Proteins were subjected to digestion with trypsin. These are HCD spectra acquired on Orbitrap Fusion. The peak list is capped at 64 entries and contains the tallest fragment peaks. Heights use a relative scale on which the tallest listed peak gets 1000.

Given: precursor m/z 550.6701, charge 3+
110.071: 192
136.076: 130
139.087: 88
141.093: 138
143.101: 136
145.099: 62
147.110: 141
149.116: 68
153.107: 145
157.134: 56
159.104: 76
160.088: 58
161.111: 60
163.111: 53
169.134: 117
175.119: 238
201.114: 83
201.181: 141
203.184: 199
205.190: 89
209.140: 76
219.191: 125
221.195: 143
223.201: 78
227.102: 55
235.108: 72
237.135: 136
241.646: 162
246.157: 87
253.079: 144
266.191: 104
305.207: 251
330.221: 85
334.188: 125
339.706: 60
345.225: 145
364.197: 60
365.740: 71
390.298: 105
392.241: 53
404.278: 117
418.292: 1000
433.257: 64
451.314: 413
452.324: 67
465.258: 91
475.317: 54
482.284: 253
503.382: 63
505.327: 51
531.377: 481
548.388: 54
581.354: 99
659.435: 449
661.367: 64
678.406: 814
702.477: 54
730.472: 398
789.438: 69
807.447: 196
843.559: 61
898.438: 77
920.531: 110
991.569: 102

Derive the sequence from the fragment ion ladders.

At charge 3+, a precursor m/z of 550.6701 gives a neutral mass of 1648.988 Da.

From a start of water plus a proton (19.018), the y ions read from the C-terminal end:
y1 175.119: +156.101 = R
y2 246.157: +71.038 = A
y3 345.225: +99.068 = V
y4 482.284: +137.059 = H
y5 581.354: +99.070 = V
y6 678.406: +97.052 = P
y7 807.447: +129.041 = E
y8 920.531: +113.084 = L/I
y9 991.569: +71.038 = A
Interval from the last y ion to the full peptide (MH+): 658.43 = an open gap

Here is the b series, read from the N-terminus and starting from a proton (1.007):
b1 418.292: +417.285 = L/I with the terminal +304.21
b2 531.377: +113.085 = L/I
b3 659.435: +128.058 = Q
b4 730.472: +71.037 = A
b5 843.559: +113.087 = L/I

With a calculated mass of 1648.993 Da, [iTRAQ8plex]-LLQALEPVHVAR is the matched peptide. The ladders do not distinguish L from I.

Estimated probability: 99%
Identified fragments:
- 110.071: immonium H
- 175.119: y(1)
- 209.140: int VH-CO
- 227.102: int EP
- 237.135: int VH
- 241.646: y(4)^2
- 246.157: y(2)
- 334.188: int PVH
- 339.706: y(6)^2
- 345.225: y(3)
- 390.298: a(1)
- 418.292: b(1)
- 433.257: int PVHV
- 465.258: y(4)-NH3
- 482.284: y(4)
- 503.382: a(2)
- 531.377: b(2)
- 581.354: y(5)
- 659.435: b(3)
- 678.406: y(6)
- 702.477: a(4)
- 730.472: b(4)
- 789.438: y(7)-H2O
- 807.447: y(7)
- 843.559: b(5)
- 920.531: y(8)
- 991.569: y(9)